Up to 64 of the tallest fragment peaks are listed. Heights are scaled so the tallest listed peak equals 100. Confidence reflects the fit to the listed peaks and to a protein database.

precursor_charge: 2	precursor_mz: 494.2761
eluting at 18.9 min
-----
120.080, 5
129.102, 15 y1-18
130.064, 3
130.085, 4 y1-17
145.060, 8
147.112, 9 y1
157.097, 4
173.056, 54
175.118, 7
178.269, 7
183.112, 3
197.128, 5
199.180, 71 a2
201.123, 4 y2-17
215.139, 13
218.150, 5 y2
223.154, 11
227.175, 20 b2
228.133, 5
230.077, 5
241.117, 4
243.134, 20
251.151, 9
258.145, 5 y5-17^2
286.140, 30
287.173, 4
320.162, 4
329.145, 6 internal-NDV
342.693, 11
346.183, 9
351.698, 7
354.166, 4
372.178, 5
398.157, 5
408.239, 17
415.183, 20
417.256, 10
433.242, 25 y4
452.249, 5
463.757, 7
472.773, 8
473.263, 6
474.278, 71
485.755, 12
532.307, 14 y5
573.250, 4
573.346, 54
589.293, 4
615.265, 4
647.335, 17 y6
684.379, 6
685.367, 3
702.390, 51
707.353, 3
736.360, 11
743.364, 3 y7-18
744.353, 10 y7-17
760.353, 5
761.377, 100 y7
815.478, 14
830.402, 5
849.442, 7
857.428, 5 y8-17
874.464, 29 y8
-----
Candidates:
1) ILNDVSQAK | 99%
Formula: C42H74N12O15
Monoisotopic mass: 986.5397 Da
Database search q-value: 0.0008
Taxon: Mus musculus
Measured neutral mass: 986.538 Da
Stretches of unproven order: S6-Q7

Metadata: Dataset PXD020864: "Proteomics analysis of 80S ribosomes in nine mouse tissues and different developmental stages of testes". The sample was prepared from Mus musculus. The sample: material: liver; time: adult; extract: 80S ribosome (monosome) proteins. The protein sample was treated with trypsin for digestion. These are HCD spectra acquired on Orbitrap Fusion Lumos.